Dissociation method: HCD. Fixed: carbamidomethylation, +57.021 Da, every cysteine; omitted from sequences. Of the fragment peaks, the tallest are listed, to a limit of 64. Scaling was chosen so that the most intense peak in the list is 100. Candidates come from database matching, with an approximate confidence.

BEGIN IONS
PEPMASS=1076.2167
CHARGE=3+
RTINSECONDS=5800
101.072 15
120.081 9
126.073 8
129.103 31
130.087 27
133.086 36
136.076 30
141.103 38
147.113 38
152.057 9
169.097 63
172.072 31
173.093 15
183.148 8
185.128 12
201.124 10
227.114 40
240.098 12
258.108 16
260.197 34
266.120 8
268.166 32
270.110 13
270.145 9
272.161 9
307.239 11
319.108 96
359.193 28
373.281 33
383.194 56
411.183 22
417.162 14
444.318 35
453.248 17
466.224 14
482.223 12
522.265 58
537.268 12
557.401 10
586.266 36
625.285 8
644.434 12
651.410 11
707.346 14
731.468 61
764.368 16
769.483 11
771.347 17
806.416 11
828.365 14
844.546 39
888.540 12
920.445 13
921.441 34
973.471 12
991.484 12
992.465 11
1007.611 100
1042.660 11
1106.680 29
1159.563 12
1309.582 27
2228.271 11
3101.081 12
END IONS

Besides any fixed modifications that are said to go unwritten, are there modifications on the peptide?
Yes, specifically oxidation on M4.

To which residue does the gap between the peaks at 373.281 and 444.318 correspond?
Taking the difference yields 71.037, in agreement with alanine (A), residue mass 71.037.

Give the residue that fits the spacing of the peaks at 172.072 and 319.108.
Taking the difference yields 147.036, in agreement with methionine (M) with oxidation, residue mass 147.035.

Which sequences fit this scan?
GGGM[Oxidation]PGLGQGPPTDAPAVDTAEQVYISSLALLK - 0.99

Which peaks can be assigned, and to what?
* 147.113 = y1
* 260.197 = y2
* 373.281 = y3
* 444.318 = y4
* 557.401 = y5
* 644.434 = y6
* 731.468 = y7
* 844.546 = y8
* 1007.611 = y9
* 1106.680 = y10
* 172.072 = b3
* 319.108 = b4
* 586.266 = b7
* 771.347 = b9
* 828.365 = b10
* 1309.582 = b15
* 129.103 = y1-H2O
* 130.087 = y1-NH3
* 522.265 = b7-CH4SO
* 707.346 = b9-CH4SO
* 764.368 = b10-CH4SO
* 141.103 = int AP-CO
* 169.097 = int AP
* 173.093 = int TA
* 185.128 = int LA
* 201.124 = int IS
* 240.098 = int EQ-H2O
* 258.108 = int EQ
* 268.166 = int PGL
* 272.161 = int SLA
* 359.193 = int SSLA
* 383.194 = int PAVD
* 417.162 = int DTAE
* 453.248 = int PGLGQ
* 482.223 = int PPTDA
* 101.072 = immonium Q
* 136.076 = immonium Y

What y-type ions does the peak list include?
y1, y2, y3, y4, y5, y6, y7, y8, y9 and y10.

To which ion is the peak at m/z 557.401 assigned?
Identity of m/z 557.401: y5 - the last 5 residues (LALLK), charge 1+.